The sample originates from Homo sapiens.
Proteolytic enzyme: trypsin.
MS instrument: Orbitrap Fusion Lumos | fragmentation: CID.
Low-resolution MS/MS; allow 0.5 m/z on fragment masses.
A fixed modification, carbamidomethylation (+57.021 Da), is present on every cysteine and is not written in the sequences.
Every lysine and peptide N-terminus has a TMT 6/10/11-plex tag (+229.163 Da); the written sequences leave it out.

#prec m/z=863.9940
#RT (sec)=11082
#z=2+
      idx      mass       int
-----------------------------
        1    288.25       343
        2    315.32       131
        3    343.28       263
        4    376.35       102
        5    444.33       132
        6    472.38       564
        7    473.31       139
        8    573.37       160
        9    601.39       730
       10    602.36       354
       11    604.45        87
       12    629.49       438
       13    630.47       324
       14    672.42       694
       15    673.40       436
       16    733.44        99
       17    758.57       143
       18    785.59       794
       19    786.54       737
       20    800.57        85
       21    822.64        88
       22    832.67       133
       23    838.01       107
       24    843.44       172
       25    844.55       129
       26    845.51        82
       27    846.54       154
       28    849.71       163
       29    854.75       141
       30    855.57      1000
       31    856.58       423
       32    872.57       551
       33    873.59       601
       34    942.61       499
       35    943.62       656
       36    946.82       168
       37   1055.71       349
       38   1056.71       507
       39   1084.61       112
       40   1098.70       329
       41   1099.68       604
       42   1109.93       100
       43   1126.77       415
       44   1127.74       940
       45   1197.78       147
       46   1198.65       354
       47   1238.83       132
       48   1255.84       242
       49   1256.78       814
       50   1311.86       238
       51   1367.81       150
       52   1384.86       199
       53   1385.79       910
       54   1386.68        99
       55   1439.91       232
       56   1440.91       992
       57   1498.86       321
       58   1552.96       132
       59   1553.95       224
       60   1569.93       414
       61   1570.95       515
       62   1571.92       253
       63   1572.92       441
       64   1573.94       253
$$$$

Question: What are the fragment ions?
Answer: y2 +LR (288.25) | y5 +VLE (629.49) | y6 +E (758.57) | y7 +P (855.57) | y8 +S (942.61) | y9 +L (1055.71) | y10 +A (1126.77) | y11 +E (1255.84) | y12 +E (1384.86) | b1 +L (343.28) | b2 +E (472.38) | b3 +E (601.39) | b4 +A (672.42) | b5 +L (785.59) | b6 +S (872.57) | b8 +PE (1098.70) | b9 +V (1197.78) | b11 +LE (1439.91) | b12 +L (1552.96) | y11-NH3 (1238.83) | y12-NH3 (1367.81) | a1 (315.32) | a2 (444.33) | a3 (573.37) | b2 isotope (473.31) | b3 isotope (602.36) | y7 isotope (856.58)

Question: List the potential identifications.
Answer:
1) LEEALSPEVLELR [0.99]

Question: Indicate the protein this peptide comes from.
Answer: BolA-like protein 1 (BOLA1, Q9Y3E2), residues 40 to 52.

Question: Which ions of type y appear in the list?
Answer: y2, y5, y6, y7, y8, y9, y10, y11 and y12.